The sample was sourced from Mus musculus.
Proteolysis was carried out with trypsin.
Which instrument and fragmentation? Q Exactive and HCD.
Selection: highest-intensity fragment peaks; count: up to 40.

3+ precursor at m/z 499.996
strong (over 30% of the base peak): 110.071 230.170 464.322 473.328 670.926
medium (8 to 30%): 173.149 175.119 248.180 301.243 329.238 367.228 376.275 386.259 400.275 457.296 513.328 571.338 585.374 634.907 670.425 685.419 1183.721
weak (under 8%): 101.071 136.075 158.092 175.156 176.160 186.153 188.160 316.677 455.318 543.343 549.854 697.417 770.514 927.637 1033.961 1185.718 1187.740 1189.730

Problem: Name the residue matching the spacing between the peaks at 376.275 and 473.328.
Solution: A difference of 97.053 is observed; it matches proline (P), residue mass 97.053.

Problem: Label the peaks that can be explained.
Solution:
  376.275 y1 +K[TMT6plex]
  473.328 y2 +P
  927.637 y4 +PK[TMT6plex]
  464.322 y4^2+
  549.854 y6^2+ +GN
  585.374 y7^2+ +A
  329.238 b1 +[TMT6plex]-V
  400.275 b2 +A
  457.296 b3 +G
  571.338 b4 +N
  513.328 b6^2+ +PK[TMT6plex]
  455.318 y2-18
  301.243 a1
  543.343 a4
  230.170 tag ion

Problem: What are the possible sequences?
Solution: [TMT6plex]-VAGNPK[TMT6plex]PK[TMT6plex] (confident, 99%)